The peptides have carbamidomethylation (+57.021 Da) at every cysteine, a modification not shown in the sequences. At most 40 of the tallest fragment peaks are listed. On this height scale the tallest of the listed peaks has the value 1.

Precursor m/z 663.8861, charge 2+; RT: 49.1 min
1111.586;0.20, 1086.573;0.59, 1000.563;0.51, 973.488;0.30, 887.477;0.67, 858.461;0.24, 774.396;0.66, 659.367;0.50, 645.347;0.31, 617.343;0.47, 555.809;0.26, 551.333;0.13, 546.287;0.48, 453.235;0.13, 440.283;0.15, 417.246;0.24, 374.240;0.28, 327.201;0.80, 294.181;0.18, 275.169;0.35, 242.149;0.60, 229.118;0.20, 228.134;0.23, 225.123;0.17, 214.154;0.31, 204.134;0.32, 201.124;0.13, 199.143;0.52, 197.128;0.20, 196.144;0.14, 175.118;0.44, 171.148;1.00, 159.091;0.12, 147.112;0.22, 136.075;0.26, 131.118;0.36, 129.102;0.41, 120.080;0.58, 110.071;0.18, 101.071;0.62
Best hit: VVQLLDLGDVAGK
How sure: 99%
Next best: none
PTMs: none | Molecular formula: C59H103N15O19 | Monoisotopic mass: 1325.7555 Da | Precursor mass error: +1.6 ppm | Matched intensity: 65% | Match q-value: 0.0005 | Residues the ladder does not order: G8-D9
Marked peaks:
- y1, 147.112
- y2, 204.134
- y3, 275.169
- y4, 374.240
- y6, 546.287
- y7, 659.367
- y8, 774.396
- y9, 887.477
- y10, 1000.563
- b2, 199.143
- b3, 327.201
- b4, 440.283
- y1-H2O, 129.102
- y11-NH3, 1111.586
- y11-H2O++, 555.809
- a2, 171.148
- internal LD-CO, 201.124
- internal QL-CO, 214.154
- internal VQ, 228.134
- internal LD, 229.118
- internal QL, 242.149
- immonium Q, 101.071

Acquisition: The protease used was trypsin. Instrument used: Q Exactive HF-X.